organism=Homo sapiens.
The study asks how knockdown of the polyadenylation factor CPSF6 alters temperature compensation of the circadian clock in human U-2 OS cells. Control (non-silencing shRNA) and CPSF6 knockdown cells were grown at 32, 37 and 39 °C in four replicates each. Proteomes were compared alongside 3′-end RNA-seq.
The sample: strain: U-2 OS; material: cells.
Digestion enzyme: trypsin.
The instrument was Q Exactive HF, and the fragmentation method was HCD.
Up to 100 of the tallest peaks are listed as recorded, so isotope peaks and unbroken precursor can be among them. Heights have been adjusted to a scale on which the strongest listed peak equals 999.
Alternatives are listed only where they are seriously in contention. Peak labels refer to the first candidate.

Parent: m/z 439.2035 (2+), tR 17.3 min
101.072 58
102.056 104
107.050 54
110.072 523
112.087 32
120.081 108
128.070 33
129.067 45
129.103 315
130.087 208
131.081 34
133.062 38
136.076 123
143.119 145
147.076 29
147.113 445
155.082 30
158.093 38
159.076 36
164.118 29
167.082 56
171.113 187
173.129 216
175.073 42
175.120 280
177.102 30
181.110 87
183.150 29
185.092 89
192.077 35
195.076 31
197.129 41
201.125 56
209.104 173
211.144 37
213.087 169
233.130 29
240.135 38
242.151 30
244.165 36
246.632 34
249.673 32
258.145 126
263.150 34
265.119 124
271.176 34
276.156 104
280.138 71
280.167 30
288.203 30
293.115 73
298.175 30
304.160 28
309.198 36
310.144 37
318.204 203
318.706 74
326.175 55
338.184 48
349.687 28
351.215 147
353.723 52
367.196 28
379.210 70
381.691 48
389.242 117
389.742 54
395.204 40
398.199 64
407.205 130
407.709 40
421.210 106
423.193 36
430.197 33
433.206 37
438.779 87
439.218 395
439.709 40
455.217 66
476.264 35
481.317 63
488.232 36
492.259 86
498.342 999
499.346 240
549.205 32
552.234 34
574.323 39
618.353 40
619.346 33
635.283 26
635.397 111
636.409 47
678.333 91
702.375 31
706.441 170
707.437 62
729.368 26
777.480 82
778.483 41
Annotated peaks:
a1	102.056
y1-H2O	129.103
y1-NH3	130.087
y1	147.113
a2	201.125
y2-H2O	258.145
y2	276.156
a3	298.175
b3	326.175
prec-CH4SO²⁺	407.205
prec-CH4SO²⁺ isotope	407.709
y3	423.193
prec-H2O²⁺	430.197
b4	455.217
y4	552.234
Best match: EVPEM(+15.99)EK (prob. 0.90)
PTMs: oxidation on M5; Chemical formula: C36H60N8O15S; Theoretical neutral mass: 876.3899 Da; Error: +2.9 ppm; Matched intensity: 19%; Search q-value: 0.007; Species: Homo sapiens; Measured neutral mass: 876.392 Da; Residues the ladder does not order: E1-P3
Further peaks fit a co-eluting peptide: VAAHPILR/2 at m/z 438.78, with b2 171.113, y1 175.120, b3 242.151, y2 288.203, b4 379.210, b5 476.264, y4 498.342, y5 635.397, y6 706.441, y7 777.480